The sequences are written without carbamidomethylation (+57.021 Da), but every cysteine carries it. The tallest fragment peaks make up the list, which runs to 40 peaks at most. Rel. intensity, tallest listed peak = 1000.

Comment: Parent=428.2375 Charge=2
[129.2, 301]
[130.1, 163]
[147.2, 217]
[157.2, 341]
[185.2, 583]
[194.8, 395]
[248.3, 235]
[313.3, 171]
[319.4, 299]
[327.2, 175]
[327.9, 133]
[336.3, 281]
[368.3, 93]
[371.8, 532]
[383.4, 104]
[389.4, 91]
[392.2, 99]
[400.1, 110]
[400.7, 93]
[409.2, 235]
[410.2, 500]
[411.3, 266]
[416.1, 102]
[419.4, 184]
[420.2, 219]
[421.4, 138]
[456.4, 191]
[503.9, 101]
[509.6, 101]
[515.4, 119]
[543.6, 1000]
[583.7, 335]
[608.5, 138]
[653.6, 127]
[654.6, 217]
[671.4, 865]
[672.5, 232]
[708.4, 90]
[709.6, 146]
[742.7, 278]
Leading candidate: LAQSHATK (firm)
PTMs: none; Chemical formula: C36H62N12O12; Calculated monoisotopic mass: 854.4610 Da; Intensity explained: 62%; Cleavages seen: 7 of 7; Specificity: one end was not made by the enzyme; Order not fixed by the main ion series: none
Marked peaks:
[129.2, 301] "y1-18"
[130.1, 163] "none"
[147.2, 217] "y1"
[157.2, 341] "a2"
[185.2, 583] "b2"
[194.8, 395] "none"
[248.3, 235] "y2"
[313.3, 171] "b3"
[319.4, 299] "y3"
[327.2, 175] "none"
[327.9, 133] "none"
[336.3, 281] "y6^2"
[368.3, 93] "none"
[371.8, 532] "y7^2"
[383.4, 104] "b4-17"
[389.4, 91] "none"
[392.2, 99] "none"
[400.1, 110] "none"
[400.7, 93] "none"
[409.2, 235] "none"
[410.2, 500] "none"
[411.3, 266] "none"
[416.1, 102] "none"
[419.4, 184] "precursor-18^2"
[420.2, 219] "none"
[421.4, 138] "none"
[456.4, 191] "y4"
[503.9, 101] "none"
[509.6, 101] "none"
[515.4, 119] "none"
[543.6, 1000] "y5"
[583.7, 335] "none"
[608.5, 138] "b6"
[653.6, 127] "y6-18"
[654.6, 217] "none"
[671.4, 865] "y6"
[672.5, 232] "y6 isotope"
[708.4, 90] "none"
[709.6, 146] "b7"
[742.7, 278] "y7"

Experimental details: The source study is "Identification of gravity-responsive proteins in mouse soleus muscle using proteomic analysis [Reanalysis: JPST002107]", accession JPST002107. The biological source of the sample is Mus musculus. Recorded for this sample: strain: C57BL/6J; material: soleus muscle; treatment: spaceflight. Proteins were cut into peptides with trypsin. The mass spectrometer used for acquisition was LTQ Orbitrap Elite. Expect fragment mass errors of up to 0.5 m/z.